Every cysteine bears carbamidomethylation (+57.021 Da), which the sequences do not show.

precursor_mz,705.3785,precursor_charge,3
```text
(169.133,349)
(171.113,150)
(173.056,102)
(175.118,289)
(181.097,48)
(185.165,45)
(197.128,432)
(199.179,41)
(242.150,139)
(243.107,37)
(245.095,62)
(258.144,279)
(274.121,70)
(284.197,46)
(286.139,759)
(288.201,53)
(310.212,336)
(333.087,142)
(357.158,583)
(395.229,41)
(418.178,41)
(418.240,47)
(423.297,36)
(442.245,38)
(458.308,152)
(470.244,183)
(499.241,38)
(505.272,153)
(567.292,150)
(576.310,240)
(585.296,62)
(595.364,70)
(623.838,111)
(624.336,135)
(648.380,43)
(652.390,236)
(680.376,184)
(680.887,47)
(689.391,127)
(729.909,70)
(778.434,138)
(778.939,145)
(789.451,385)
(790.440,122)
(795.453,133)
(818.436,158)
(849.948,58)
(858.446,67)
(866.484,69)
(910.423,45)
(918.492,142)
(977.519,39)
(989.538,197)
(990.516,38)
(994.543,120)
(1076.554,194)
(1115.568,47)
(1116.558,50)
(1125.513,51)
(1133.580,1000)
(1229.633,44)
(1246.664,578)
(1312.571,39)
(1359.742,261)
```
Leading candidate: DGLICPVLIGSAEHGHGILR
Posterior probability: 0.99
Calculated mass: 2113.1102 Da | Precursor error: +1.6 ppm | Share of listed intensity explained: 79% | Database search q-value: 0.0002 | Protein: Elongation factor G (SAMN04488557_0824, A0A1I7MZ64) | Precursor neutral mass: 2113.114 Da | Order taken from the database: D1-G2, G17-I18
Labelled peaks: y1 175.118, y2 288.201, y4 458.308, y5 595.364, y6 652.390, y7 789.451, y7++ 395.229, y8 918.492, y9 989.538, y10 1076.554, y11 1133.580, y11++ 567.292, y12 1246.664, y12++ 623.838, y13 1359.742, y13++ 680.376, y14++ 729.909, y15++ 778.434, y16++ 858.446, b2 173.056, b3 286.139, y11-H2O 1115.568, y11-NH3 1116.558, y12-NH3 1229.633, y16-NH3++ 849.948, a3 258.144, internal PV-CO 169.133, internal GL 171.113, internal PV 197.128, internal IC 274.121, internal GLI 284.197, internal PVL 310.212, internal CPV 357.158, internal PVLI 423.297, internal ICPV 470.244, y12++ isotope 624.336, y15++ isotope 778.939

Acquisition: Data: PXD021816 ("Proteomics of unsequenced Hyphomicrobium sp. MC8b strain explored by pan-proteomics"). The analysed material came from Hyphomicrobium sp. MC8b. The sample: strain: MC8b; material: cells; medium: mineral minimal medium; time: exponential phase; genome: PRJEB40967. Proteolysis: trypsin. Instrument | Q Exactive HF.